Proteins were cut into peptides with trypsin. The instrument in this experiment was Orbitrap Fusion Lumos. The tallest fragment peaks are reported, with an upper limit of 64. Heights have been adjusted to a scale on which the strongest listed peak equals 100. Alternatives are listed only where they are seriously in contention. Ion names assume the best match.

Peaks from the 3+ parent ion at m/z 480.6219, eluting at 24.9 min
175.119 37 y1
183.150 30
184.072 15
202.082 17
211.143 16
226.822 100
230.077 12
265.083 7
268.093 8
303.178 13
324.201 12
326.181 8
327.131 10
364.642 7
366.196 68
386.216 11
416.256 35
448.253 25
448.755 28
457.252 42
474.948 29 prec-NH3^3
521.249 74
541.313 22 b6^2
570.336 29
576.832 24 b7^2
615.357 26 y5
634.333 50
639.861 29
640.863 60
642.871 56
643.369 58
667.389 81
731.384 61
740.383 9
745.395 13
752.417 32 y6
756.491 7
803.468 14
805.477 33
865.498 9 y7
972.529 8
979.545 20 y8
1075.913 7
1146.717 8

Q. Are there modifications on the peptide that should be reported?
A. The answer is yes: a TMTpro tag on the N-terminus.

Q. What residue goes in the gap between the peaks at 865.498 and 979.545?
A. The step is 114.047; asparagine (N) has residue mass 114.043 and matches it.

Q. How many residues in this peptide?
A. 9 residues.

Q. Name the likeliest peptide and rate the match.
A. [TMTpro]-RNIHQQALR [99%]

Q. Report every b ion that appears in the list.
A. b6 and b7.

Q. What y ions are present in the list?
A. y1, y5, y6, y7 and y8.

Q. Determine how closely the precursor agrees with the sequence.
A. Against the calculated m/z of 480.6220, the error is -0.2 ppm.